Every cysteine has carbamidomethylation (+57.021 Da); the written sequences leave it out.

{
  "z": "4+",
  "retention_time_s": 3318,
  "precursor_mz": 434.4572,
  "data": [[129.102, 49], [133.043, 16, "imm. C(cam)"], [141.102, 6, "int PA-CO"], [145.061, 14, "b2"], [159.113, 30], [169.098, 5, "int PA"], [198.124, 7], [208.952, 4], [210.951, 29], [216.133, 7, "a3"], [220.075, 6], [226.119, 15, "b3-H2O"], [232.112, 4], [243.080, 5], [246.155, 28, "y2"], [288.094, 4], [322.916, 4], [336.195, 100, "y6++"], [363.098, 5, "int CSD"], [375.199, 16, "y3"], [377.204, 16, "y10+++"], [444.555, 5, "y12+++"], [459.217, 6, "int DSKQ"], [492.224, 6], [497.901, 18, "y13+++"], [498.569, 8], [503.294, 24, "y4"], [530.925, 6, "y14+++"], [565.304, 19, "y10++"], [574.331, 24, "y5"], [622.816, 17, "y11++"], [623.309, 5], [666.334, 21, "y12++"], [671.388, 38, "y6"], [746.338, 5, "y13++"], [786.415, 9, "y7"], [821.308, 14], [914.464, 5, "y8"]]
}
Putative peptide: GSVCSDSKQDPAKEAR [confident, 99%]
Mods: only the fixed ones | Intensity explained: 71% | From protein: Elongation factor 1-alpha (eef-1A.1, P53013) | Protein positions: 323-338 | Taxon: Caenorhabditis elegans | Precursor neutral mass: 1733.800 Da | Order taken from the database: G1-S2, S7-K8, A15-R16

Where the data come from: The sample analysed here came from Caenorhabditis elegans. Young adult worms sonicated in PTS buffer; biotinylated proteins enriched on streptavidin agarose; reduced, alkylated, trypsin digested, detergent removed, C18 desalted. The sample: material: whole animals, neuronal proteins labelled by TurboID; genotype: pkc-1(nj3) loss of function; pan-neuronal TurboID; time: young adult; extract: streptavidin-enriched proteins, phosphopeptides. The digesting enzyme was trypsin. Instrument: Q Exactive HF; fragmentation: HCD.